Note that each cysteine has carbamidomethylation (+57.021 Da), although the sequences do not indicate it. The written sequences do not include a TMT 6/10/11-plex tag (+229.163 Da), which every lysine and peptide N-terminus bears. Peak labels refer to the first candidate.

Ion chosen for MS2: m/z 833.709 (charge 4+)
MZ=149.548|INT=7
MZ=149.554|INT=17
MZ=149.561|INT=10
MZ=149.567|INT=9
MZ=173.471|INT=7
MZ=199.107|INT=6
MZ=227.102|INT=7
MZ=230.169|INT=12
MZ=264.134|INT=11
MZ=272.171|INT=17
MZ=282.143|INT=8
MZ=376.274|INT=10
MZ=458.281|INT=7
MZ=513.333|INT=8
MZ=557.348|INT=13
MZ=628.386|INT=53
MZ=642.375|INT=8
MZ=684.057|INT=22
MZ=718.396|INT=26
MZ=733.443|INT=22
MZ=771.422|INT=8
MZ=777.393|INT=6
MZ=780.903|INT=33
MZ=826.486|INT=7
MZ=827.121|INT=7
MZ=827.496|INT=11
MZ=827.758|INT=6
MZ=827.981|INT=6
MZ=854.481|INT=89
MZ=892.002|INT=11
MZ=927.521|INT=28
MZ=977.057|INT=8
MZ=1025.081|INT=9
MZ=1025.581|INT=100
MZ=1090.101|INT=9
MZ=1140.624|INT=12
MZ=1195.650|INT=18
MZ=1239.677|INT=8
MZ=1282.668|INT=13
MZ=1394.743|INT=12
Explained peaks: 376.274 [y(1) +K], 513.333 [y(2) +H], 642.375 [y(3) +E], 771.422 [y(4) +E], 1195.650 [y(8)], 892.002 [y(11)²⁺ +ETK], 927.521 [y(12)²⁺ +A], 977.057 [y(13)²⁺ +V], 1025.581 [y(14)²⁺ +P], 684.057 [y(14)³⁺], 1090.101 [y(15)²⁺ +E], 1140.624 [y(16)²⁺ +T], 1239.677 [y(18)²⁺ +PT], 458.281 [b(2) +VE], 557.348 [b(3) +V], 628.386 [b(4) +A], 854.481 [b(6) +PE], 1282.668 [b(10)], 826.486 [a(6)], 199.107 [int. PT], 227.102 [int. PE], 230.169 [intact tag]
Possible peptides:
* VEVAPEPTTEPVAETKPEVVEEHK 99%
Modified residues: only the fixed ones; Formula: C140[13C]12H246N31[15N]3O48; Calculated mass: 3330.8167 Da; Backbone bonds with an ion: 15 of 23; Protein: Uncharacterized protein (CTHT_0052820, G0SDS5); Protein positions: 1548-1571; Organism: Chaetomium thermophilum; Order not fixed by the main ion series: V1-E2, P5-E6, P7-T8, E14-K16, P17-V20

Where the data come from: Taxon: Thermochaetoides thermophila. Experimental condition: strain: CGMCC 3.17990; material: mycelium; medium: CCM medium; time: 3 days growth; temperature: 30, 50 and 55 °C mixed in one TMT set; fraction: 4. Protease: trypsin. Recorded with HCD fragmentation (instrument: Q Exactive Plus).